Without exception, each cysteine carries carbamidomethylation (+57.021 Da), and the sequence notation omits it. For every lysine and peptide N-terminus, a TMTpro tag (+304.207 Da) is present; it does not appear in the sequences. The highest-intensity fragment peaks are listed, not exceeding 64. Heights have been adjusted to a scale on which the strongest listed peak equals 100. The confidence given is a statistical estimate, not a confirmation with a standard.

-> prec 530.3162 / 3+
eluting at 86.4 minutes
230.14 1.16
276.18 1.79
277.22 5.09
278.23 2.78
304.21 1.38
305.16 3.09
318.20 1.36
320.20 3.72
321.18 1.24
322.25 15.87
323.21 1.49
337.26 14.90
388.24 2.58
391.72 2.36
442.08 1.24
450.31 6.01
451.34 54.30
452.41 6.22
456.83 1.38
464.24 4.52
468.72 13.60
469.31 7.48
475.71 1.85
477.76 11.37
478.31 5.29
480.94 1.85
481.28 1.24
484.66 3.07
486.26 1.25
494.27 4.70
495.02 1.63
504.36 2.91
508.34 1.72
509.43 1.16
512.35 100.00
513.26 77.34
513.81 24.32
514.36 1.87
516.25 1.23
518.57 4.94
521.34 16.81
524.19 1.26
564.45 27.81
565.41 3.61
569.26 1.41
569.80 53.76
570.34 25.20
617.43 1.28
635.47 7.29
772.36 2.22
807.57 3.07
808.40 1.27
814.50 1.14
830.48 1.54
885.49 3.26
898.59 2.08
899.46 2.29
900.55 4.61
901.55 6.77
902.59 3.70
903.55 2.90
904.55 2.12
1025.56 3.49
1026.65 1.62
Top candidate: TGGWTFALK - 90%
Mass error: -0.1 ppm | Share of listed intensity explained: 33% | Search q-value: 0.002 | Protein's organism: Streptomyces formicae
Ions assigned: 451.34 = y1+, 569.80 = b8++, 564.45 = y2+, 468.72 = b6-H2O++, 477.76 = b6++, 635.47 = y3+, 452.41 = y1+ isotope, 565.41 = y2+ isotope, 1025.56 = b7+, 807.57 = b5+, 504.36 = b7-H2O++, 391.72 = y4++, 1026.65 = b7+ isotope, 808.40 = b5+ isotope

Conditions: Taxon: Streptomyces formicae. Experimental condition: material: whole-cell biomass; medium: SFM agar; time: 5 days growth. Protease for the digest: trypsin. How were the spectra acquired? On Orbitrap Eclipse, using CID. The fragment scans are low resolution (about ±0.5 m/z).